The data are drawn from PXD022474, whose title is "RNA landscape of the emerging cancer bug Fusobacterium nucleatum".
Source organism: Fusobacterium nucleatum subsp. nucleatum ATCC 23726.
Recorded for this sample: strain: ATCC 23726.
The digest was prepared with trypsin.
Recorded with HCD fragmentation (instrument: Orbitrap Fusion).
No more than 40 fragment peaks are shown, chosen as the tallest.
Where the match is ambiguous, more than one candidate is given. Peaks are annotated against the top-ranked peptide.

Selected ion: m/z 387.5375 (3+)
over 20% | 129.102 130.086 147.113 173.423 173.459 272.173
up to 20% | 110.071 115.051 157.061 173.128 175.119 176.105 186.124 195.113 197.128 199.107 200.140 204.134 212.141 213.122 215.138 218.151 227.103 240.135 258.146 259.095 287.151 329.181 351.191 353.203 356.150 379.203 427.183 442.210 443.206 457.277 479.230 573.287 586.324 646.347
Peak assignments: 147.113 -> y1, 351.191 -> y6++, 212.141 -> b2, 129.102 -> y1-H2O, 130.086 -> y1-NH3, 457.277 -> y4-H2O, 586.324 -> y5-H2O, 195.113 -> b2-NH3, 442.210 -> b4-H2O
Assignment: [Delta:H(2)C(2)]-KGM[Oxidation]TPEEAKK
Estimated confidence: very weak, 30%
Not ruled out: -
Precursor neutral mass: 1159.591 Da